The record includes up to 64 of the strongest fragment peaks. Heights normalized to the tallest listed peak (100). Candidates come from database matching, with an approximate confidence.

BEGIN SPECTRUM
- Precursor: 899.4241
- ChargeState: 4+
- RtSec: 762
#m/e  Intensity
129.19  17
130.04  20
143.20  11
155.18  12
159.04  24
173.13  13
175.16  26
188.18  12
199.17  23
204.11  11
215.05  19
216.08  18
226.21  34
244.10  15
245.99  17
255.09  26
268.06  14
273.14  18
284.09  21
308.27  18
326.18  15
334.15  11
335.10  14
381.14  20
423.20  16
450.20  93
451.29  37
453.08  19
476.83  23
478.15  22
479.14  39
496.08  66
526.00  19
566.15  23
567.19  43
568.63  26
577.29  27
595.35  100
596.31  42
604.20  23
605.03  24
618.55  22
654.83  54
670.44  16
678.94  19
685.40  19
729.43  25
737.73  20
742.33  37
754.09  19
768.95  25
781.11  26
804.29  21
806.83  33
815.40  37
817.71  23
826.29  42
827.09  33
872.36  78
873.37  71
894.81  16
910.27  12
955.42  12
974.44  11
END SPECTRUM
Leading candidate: EGGHDVPSNKDVTSLDWNTNGTLLATGSYDGFAR (90%)
PTMs: none | Elemental formula: C154H232N44O56 | Theoretical neutral mass: 3593.6659 Da | Explained intensity: 39% | Bonds covered: 12 of 33 | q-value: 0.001 | Observed mass: 3593.667 Da
Annotated peaks: 175.16 -> y1; 450.20 -> y4; 815.40 -> y7; 872.36 -> y8; 244.10 -> b3; 381.14 -> b4; 496.08 -> b5; 595.35 -> b6; 618.55 -> b12^2; 768.95 -> b15^2; 826.29 -> b16^2; 742.33 -> b21^3; 955.42 -> y9-H2O; 478.15 -> b5-H2O; 451.29 -> y4 13C; 596.31 -> b6 13C

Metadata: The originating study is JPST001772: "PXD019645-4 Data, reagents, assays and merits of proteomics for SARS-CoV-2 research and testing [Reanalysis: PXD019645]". Digestion of the proteins employed trypsin. Acquisition instrument: Orbitrap Fusion Lumos. Fragment m/z values are accurate only to about 0.5.